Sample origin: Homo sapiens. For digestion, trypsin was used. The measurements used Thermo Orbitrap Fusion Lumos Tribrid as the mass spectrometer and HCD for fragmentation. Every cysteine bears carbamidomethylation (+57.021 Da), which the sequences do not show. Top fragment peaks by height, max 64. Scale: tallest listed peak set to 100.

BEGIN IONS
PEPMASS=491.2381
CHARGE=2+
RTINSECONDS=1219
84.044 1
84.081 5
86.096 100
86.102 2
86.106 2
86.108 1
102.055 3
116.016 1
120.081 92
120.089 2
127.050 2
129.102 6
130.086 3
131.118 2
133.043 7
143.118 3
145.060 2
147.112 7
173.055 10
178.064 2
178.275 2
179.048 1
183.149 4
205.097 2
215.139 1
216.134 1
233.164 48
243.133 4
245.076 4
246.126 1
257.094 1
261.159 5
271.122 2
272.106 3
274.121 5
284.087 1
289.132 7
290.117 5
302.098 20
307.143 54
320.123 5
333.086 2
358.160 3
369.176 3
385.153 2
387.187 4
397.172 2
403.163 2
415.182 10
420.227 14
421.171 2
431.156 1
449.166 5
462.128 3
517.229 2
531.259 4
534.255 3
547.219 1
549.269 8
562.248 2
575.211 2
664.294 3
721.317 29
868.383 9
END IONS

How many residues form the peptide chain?
8 amino acid residues.

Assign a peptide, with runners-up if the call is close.
LFGDELCK
P(correct): 99%
Competing matches: -

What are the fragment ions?
84.04 = imm E-H2O, 84.08 = imm K-NH3, 86.10 = imm L/I, 102.06 = imm E, 120.08 = imm F, 129.10 = y(1)-H2O+, 130.09 = y(1)-NH3+, 133.04 = imm C(cam), 145.06 = GD-CO internal, 147.11 = y(1)+, 173.06 = GD internal, 205.10 = FG internal, 215.14 = EL-CO internal, 233.16 = a(2)+, 243.13 = EL internal, 245.08 = DE internal, 246.13 = LC-CO internal, 261.16 = b(2)+, 274.12 = LC internal, 284.09 = GDE-H2O internal, 289.13 = y(2)-H2O+, 290.12 = y(2)-NH3+, 302.10 = GDE internal, 307.14 = y(2)+, 320.12 = FGD internal, 358.16 = DEL internal, 385.15 = ELC-H2O internal, 403.16 = ELC internal, 415.18 = GDEL internal, 420.23 = y(3)+, 449.17 = FGDE internal, 531.26 = y(4)-H2O+, 534.26 = a(5)+, 549.27 = y(4)+, 562.25 = b(5)+, 664.29 = y(5)+, 721.32 = y(6)+, 868.38 = y(7)+

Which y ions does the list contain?
y1, y2, y3, y4, y5, y6 and y7.

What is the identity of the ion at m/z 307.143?
The peak at m/z 307.143 belongs to y(2)+, i.e. the last 2 residues (CK), charge 1+.

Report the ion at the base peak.
That peak, m/z 86.096, is imm L/I: the immonium ion of leucine or isoleucine.